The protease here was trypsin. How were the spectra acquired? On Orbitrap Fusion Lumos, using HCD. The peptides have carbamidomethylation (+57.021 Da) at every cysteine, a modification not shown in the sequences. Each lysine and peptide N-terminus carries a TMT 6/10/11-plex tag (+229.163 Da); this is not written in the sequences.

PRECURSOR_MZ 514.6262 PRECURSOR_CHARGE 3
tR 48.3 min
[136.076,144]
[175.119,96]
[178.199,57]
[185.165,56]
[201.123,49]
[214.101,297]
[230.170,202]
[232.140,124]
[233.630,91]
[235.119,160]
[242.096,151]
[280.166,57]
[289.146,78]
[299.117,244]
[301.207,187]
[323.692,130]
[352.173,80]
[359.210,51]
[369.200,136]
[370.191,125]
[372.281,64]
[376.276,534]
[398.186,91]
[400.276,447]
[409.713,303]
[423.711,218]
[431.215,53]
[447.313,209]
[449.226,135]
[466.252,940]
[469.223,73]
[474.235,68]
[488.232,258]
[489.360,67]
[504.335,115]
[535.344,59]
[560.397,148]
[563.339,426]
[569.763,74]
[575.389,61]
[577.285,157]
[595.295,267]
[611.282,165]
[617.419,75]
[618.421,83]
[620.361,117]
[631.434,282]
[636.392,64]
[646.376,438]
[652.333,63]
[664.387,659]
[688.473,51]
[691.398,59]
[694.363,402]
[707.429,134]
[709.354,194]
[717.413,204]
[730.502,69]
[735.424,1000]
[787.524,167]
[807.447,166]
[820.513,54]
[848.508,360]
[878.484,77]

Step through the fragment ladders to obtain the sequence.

Precursor at m/z 514.6262 and 3+, hence neutral mass 1540.857 Da.

y ladder, starting at 19.018 for water plus a proton, read from the C-terminus:
y1 175.119: +156.101 = R
y2 232.140: +57.021 = G
y3 369.200: +137.060 = H
y4 466.252: +97.052 = P
y5 595.295: +129.043 = E
y6 694.363: +99.068 = V
y7 807.447: +113.084 = L/I
y8 878.484: +71.037 = A
MH+ - last y ion: 663.38 = an unresolved gap

From a start of one proton (1.007), the b ions read from the N-terminal end:
b1 301.207: +300.200 = A with the terminal +229.16
b2 400.276: +99.069 = V
b3 563.339: +163.063 = Y
b4 664.387: +101.048 = T
b5 735.424: +71.037 = A
b6 848.508: +113.084 = L/I

So the match is AVYTALVEPHGR, and its mass works out to 1540.856 Da. The ladders do not distinguish L from I.

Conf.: confident, 99%
Annotated peaks: immonium Y = 136.076, y1 = 175.119, whole tag = 230.170, y2 = 232.140, y4++ = 233.630, int(PH) = 235.119, y5-H2O++ = 289.146, b1 = 301.207, y3-NH3 = 352.173, y3 = 369.200, a2 = 372.281, b2 = 400.276, y4-NH3 = 449.226, y4 = 466.252, a3 = 535.344, b3 = 563.339, y5-H2O = 577.285, y5 = 595.295, a4 = 636.392, b4-H2O = 646.376, b4 = 664.387, y6 = 694.363, a5 = 707.429, b5-H2O = 717.413, b5 = 735.424, y7 = 807.447, a6 = 820.513, b6 = 848.508, y8 = 878.484